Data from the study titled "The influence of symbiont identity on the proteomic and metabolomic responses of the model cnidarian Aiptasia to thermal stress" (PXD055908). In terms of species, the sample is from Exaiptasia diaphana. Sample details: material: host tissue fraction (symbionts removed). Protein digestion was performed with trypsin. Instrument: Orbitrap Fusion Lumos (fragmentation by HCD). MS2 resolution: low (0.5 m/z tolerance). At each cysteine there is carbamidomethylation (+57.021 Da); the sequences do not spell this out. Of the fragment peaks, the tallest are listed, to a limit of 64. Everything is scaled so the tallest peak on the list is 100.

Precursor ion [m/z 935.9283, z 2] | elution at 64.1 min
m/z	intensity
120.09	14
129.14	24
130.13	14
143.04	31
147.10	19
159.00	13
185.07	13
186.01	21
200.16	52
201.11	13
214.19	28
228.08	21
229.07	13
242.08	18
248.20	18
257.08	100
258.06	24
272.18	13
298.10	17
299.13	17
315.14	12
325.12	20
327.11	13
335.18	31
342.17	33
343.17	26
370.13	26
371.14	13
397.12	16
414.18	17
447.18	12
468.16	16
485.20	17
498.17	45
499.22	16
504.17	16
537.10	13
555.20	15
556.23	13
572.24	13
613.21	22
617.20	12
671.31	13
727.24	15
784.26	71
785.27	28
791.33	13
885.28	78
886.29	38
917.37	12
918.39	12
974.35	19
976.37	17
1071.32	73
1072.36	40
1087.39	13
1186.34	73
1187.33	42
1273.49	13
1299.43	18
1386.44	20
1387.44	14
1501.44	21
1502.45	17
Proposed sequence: AANIDSLDWTGNDYSTK (99%)
Modifications: none
Intensity explained: 62%
Backbone bonds with an ion: 15 of 16
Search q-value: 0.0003
Protein match: Uncharacterized protein (A0A913YQI2)
Residues: 400-416
Assigned peaks:
  143.04 b2
  147.10 y1
  159.00 immonium W
  248.20 y2
  257.08 b3
  335.18 y3
  342.17 a4
  370.13 b4
  468.16 b5-NH3
  485.20 b5
  498.17 y4
  499.22 y4 M+1
  555.20 b6-NH3
  572.24 b6
  613.21 y5
  727.24 y6
  784.26 y7
  785.27 y7 M+1
  885.28 y8
  886.29 y8 M+1
  1071.32 y9
  1072.36 y9 M+1
  1087.39 b10
  1186.34 y10
  1187.33 y10 M+1
  1299.43 y11
  1386.44 y12
  1387.44 y12 M+1
  1501.44 y13
  1502.45 y13 M+1